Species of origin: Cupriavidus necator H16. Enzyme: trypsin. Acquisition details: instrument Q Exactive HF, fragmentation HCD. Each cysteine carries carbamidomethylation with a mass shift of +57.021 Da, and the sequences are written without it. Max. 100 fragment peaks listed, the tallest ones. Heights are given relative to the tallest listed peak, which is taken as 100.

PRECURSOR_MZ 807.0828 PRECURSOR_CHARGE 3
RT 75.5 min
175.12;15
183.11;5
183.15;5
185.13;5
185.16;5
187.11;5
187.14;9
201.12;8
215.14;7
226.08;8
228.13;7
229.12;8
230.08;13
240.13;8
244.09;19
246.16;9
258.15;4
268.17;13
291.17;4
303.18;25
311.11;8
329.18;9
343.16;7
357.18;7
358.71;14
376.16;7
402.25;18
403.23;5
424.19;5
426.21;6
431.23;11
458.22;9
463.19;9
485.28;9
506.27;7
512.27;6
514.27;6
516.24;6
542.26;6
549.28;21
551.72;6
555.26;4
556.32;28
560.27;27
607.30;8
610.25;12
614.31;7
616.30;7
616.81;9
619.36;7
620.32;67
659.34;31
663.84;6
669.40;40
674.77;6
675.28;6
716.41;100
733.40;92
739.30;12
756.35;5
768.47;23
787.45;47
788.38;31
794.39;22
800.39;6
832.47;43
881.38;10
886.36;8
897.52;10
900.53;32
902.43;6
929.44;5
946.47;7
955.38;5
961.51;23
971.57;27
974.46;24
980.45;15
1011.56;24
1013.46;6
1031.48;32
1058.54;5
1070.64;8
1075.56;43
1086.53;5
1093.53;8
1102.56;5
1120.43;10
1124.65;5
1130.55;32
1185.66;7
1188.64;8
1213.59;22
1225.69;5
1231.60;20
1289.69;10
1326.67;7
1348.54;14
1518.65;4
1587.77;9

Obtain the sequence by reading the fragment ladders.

The neutral mass calculated from the precursor m/z 807.0828 and charge 3+ is 2418.227 Da.

y series read C-terminus first; origin at water plus a proton (19.018):
y1 175.12: +156.10 = R
y2 246.16: +71.04 = A
y3 303.18: +57.02 = G
y4 402.25: +99.07 = V
y5 549.28: +147.03 = M(+15.99)
y6 620.32: +71.04 = A
y7 733.40: +113.08 = L/I
y8 832.47: +99.07 = V
y9 961.51: +129.04 = E
y10 1075.56: +114.05 = N
y11 1188.64: +113.08 = L/I
y12 1289.69: +101.05 = T
Gap between the last y ion and the whole peptide (MH+): 1129.54 = residues left unassigned

From a start of one proton (1.007), the b ions read from the N-terminal end:
b? 268.17: +267.16 = residues left unassigned
b? 431.23: +163.06 = Y
b? 560.27: +129.04 = E
b? 659.34: +99.07 = V
b? 788.38: +129.04 = E
b? 974.46: +186.08 = W
b? 1031.48: +57.02 = G
b? 1130.55: +99.07 = V
b? 1231.60: +101.05 = T
b? 1587.77: +356.17 = residues left unassigned

Putting the steps together: [gap 267.16]YEVEWGVTLNEVLAM(ox)VGAR. This is not a full sequence. Mass does not tell L from I, so L stands for either.

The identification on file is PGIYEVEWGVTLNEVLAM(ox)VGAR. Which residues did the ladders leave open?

The gap of 267.16 is PGI, calculated 267.158.
Whole peptide: calculated 2418.225 Da, measured 2418.227.

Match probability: 99%
Peak assignments: 733.40 -> y7 | 620.32 -> y6 | 832.47 -> y8 | 1075.56 -> y10 | 669.40 -> y7-CH4SO | 1130.55 -> b10 | 1031.48 -> b9 | 788.38 -> b7 | 659.34 -> b6 | 556.32 -> y6-CH4SO | 560.27 -> b5 | 303.18 -> y3 | 974.46 -> b8 | 1011.56 -> y10-CH4SO | 768.47 -> y8-CH4SO | 961.51 -> y9 | 1213.59 -> b11-H2O | 549.28 -> y5 | 1231.60 -> b11 | 244.09 -> internal-NE | 402.25 -> y4 | 175.12 -> y1 | 268.17 -> b3 | 431.23 -> b4 | 1289.69 -> y12 | 897.52 -> y9-CH4SO | 329.18 -> internal-TLN | 187.14 -> internal-TL-CO | 485.28 -> y5-CH4SO | 1587.77 -> b14 | 246.16 -> y2 | 458.22 -> internal-TLNE | 226.08 -> internal-NE-H2O | 240.13 -> internal-GVT-H2O | 229.12 -> internal-EV | 201.12 -> internal-VT | 1188.64 -> y11 | 357.18 -> internal-LNE | 215.14 -> internal-TL | 1326.67 -> b12-H2O | 343.16 -> internal-NEV | 946.47 -> a8 | 228.13 -> internal-LN | 1013.46 -> b9-H2O | 542.26 -> b5-H2O | 183.11 -> internal-VT-H2O | 1058.54 -> y10-NH3 | 1225.69 -> y12-CH4SO | 403.23 -> a4 | 1124.65 -> y11-CH4SO | 185.13 -> internal-LA | 1102.56 -> a10 | 258.15 -> internal-GVT